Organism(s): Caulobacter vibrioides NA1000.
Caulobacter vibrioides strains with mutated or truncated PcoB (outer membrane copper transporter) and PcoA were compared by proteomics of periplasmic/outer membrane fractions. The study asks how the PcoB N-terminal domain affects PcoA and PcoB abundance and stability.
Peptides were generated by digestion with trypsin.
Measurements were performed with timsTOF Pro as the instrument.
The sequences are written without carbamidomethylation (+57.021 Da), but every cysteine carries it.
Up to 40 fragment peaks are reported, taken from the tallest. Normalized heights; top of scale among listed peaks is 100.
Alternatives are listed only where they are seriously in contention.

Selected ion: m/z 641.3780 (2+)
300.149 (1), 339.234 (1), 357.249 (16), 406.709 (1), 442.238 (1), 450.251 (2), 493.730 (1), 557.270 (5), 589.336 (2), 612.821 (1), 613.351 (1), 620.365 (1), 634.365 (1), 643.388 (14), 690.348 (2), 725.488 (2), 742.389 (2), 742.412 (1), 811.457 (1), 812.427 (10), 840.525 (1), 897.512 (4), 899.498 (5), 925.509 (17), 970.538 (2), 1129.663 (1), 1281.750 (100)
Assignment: VRADDLAAIPLK (0.90)
Formula: C57H100N16O17; Mass error: -3.0 ppm; Intensity explained: 80%; Measured neutral mass: 1280.741 Da
Ions assigned:
- 357.249: y3
- 406.709: b8^2
- 442.238: b4
- 557.270: b5
- 725.488: y7
- 812.427: b8
- 840.525: y8
- 897.512: a9
- 925.509: b9
- 1281.750: prec